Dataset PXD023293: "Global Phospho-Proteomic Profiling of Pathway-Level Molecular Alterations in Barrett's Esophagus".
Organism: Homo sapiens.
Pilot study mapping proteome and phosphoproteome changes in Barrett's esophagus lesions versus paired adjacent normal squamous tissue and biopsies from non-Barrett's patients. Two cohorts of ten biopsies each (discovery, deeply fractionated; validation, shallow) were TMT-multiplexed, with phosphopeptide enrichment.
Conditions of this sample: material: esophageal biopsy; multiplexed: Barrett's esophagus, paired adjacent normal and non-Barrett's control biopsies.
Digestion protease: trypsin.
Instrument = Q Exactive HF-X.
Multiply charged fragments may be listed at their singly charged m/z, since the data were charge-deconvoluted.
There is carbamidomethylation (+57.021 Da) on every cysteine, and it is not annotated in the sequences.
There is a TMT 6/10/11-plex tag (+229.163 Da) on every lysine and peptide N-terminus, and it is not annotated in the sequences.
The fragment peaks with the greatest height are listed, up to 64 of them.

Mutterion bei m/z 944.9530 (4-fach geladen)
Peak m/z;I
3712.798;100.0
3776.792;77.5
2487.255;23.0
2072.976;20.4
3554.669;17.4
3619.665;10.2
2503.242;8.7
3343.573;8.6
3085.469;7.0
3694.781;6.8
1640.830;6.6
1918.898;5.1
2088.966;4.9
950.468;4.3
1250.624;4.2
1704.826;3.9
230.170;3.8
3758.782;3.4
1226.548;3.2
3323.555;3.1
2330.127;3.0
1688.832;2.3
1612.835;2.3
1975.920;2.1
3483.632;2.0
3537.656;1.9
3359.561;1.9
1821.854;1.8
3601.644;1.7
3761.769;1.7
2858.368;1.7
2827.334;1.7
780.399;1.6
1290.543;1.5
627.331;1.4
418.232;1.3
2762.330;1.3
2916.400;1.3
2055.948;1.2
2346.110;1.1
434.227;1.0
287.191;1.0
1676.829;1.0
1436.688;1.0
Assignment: GM[Oxidation]P[Oxidation]GSP[Oxidation]GGP[Oxidation]GSDGKPGPP[Oxidation]GSQGESGRP[Oxidation]GPP[Oxidation]GPSGPR
Conf.: 0.20
Other contenders: GMP[Oxidation]GSP[Oxidation]GGP[Oxidation]GSDGKP[Oxidation]GPP[Oxidation]GSQGESGRP[Oxidation]GPP[Oxidation]GPSGPR [0.15]
Precursor neutral mass: 3775.783 Da
Fragment assignments, taking the likeliest candidate: {"whole tag": 230.170, "b1": 287.191, "b2": 434.227, "b5-CH4SO": 627.331, "y8": 780.399, "y10": 950.468, "b12-CH4SO": 1226.548, "y13": 1250.624, "b12": 1290.543, "y15": 1436.688, "b14-CH4SO": 1640.830, "a14": 1676.829, "b14": 1704.826, "y19": 1821.854, "y20": 1918.898, "y21": 1975.920, "y22-NH3": 2055.948, "y22": 2072.976, "y24": 2487.255, "b26": 2827.334, "y29": 2916.400, "y34": 3343.573, "precursor": 3776.792}